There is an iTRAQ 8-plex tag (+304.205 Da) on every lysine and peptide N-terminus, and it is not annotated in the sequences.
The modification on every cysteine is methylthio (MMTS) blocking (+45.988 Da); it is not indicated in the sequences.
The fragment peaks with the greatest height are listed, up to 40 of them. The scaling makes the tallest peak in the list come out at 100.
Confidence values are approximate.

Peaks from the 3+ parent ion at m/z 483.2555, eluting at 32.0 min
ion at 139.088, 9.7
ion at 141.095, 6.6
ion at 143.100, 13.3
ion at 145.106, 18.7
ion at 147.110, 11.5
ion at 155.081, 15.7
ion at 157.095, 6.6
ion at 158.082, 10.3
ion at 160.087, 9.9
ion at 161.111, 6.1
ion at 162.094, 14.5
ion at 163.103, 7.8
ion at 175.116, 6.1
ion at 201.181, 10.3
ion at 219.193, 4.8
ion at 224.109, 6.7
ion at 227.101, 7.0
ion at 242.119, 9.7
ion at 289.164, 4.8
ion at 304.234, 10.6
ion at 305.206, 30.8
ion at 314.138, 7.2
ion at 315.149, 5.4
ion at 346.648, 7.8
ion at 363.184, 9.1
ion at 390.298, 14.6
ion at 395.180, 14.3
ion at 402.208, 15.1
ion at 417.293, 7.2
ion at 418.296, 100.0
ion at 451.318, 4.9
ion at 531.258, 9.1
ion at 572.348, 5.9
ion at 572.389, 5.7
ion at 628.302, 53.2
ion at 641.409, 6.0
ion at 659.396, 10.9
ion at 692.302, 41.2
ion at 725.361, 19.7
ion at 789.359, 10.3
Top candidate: IPGSPPESM(ox)GR [90%]
Chemical formula: C54[13C]7H102N17[15N]O20S
Monoisotopic mass: 1446.7444 Da
Matched intensity: 48%
Backbone bonds with an ion: 4 of 10
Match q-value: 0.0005
Taxon: Homo sapiens
Fragment assignments:
  175.116 y1
  363.184 y7-CH4SO^2
  390.298 a1
  395.180 y7^2
  402.208 y4-CH4SO
  418.296 b1
  628.302 y6-CH4SO
  659.396 b4
  692.302 y6
  789.359 y7

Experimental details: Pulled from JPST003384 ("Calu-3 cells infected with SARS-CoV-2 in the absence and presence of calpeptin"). Organism(s): Homo sapiens. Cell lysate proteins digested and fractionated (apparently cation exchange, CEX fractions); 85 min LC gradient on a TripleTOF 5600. Sample details: strain: Calu-3; material: cells. The digestion used trypsin. The instrument was TripleTOF 5600.